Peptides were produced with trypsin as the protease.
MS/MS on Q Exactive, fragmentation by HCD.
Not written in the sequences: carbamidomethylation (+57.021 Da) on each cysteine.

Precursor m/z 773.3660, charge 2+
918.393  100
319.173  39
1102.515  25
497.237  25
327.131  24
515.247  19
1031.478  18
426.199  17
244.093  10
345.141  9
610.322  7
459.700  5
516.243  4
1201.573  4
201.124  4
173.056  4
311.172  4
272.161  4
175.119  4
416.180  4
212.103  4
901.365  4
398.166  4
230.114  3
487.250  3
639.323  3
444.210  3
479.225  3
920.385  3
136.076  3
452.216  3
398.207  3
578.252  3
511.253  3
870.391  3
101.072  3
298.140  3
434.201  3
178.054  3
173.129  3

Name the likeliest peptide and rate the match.
1. DGATVAIPNEGSN(deam)SGR 99%

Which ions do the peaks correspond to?
  173.056 b2
  173.129 int. TV-CO
  175.119 y1
  201.124 int. TV
  212.103 int. PN
  230.114 int. GAT
  244.093 b3
  272.161 int. ATV
  319.173 y3
  327.131 b4-H2O
  345.141 b4
  398.166 int. PNEG
  426.199 b5-H2O
  434.201 y4
  444.210 b5
  459.700 y9++
  487.250 a6
  497.237 b6-H2O
  515.247 b6
  516.243 y10++
  578.252 y6
  610.322 b7-H2O
  901.365 y9-NH3
  918.393 y9
  1031.478 y10
  1102.515 y11
  1201.573 y12

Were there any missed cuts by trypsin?
None present.

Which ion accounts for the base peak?
m/z 918.393 corresponds to y9, i.e. the last 9 residues (PNEGSNSGR), charge 1+.

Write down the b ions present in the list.
b2, b3, b4, b5 and b6.

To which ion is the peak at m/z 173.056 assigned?
The identity of the m/z 173.056 peak is b2: the first 2 residues (DG), charge 1+.